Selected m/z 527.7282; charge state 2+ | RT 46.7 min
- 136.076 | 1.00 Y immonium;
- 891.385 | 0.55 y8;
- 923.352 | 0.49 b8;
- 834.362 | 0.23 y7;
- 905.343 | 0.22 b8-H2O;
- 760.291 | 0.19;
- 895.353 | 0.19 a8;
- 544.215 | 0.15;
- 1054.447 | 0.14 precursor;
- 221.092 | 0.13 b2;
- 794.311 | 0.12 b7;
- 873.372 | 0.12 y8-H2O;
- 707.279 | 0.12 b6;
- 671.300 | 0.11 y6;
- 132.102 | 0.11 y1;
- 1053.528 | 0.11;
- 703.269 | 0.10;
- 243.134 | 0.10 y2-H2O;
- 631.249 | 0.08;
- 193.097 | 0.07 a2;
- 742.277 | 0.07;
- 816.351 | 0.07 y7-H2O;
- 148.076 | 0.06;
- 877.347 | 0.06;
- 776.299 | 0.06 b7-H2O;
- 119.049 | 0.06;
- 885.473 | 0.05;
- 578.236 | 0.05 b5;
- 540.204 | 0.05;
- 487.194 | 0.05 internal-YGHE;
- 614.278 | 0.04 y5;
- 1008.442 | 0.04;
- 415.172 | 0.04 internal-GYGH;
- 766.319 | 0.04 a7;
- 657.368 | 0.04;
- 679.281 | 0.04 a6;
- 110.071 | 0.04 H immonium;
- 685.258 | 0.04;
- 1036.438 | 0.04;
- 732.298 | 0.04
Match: YGYGHESEL - 99%
Mods: none
Mass error: +1.4 ppm
Share of listed intensity explained: 78%
Cleavages seen: 8 of 8
Protein: RNA-binding protein 4 (RBM4, Q9BWF3)
Protein positions: 325-333
Taxon: Homo sapiens

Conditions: Sample source (organism): Homo sapiens. Recorded for this sample: material: primary tumor tissue (colon); clinical group: gastrointestinal stromal tumor; extract: HLA class I peptides (W6/32 immunoprecipitation). The peptides under study were measured in the absence of a protease digestion step. Instrument used: Orbitrap Ascend.